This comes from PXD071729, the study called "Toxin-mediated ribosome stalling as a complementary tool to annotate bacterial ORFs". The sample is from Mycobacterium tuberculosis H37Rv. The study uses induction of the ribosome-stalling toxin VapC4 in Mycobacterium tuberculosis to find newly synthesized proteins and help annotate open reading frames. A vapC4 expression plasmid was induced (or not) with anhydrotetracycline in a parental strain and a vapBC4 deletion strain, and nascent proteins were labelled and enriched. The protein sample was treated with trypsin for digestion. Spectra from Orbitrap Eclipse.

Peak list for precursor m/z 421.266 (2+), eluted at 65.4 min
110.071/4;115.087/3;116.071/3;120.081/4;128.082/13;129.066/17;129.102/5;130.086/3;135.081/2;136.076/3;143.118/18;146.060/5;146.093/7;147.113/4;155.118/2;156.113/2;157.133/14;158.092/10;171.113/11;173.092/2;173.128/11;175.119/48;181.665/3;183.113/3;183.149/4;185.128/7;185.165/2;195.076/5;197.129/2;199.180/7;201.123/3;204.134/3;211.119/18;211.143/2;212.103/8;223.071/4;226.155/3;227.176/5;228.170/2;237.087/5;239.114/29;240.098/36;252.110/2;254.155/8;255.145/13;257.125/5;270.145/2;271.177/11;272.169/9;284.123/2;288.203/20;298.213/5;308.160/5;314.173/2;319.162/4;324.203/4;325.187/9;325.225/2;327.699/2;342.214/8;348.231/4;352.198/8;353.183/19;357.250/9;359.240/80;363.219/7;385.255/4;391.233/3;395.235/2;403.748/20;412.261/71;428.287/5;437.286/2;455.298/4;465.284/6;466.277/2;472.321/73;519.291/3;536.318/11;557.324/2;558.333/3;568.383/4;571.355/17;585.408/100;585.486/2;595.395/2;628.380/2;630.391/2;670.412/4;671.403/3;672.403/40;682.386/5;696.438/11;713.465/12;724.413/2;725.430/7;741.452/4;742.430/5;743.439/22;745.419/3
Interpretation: QQLLALR (confidence 0.99)
Mods: none
Formula: C37H68N12O10
Matched intensity: 58%
Protein: Proteasome-associated ATPase (mpa, P9WQN5)
Residues: 82-88
Taxon: Mycobacterium tuberculosis
Precursor neutral mass: 840.517 Da
Stretches of unproven order: none
Fragment assignments:
585.408,y5
359.240,y3
472.321,y4
412.261,precursor-H2O++
175.119,y1
240.098,b2-NH3
239.114,b2-H2O
288.203,y2
353.183,b3-NH3
157.133,int LA-CO
713.465,y6
696.438,y6-NH3
271.177,y2-NH3
536.318,b5-H2O
158.092,y1-NH3
352.198,b3-H2O
342.214,a3
199.180,int LL-CO
185.128,int LA
465.284,b4-H2O
257.125,b2
227.176,int LL
298.213,int LLA
568.383,y5-NH3
455.298,y4-NH3
Further peaks fit a co-eluting peptide: VALEAPLK, 2+, precursor 420.76. Ions: y1 147.113, b2 171.113, y3 357.250, y4 428.287, y6 670.412, y7 741.452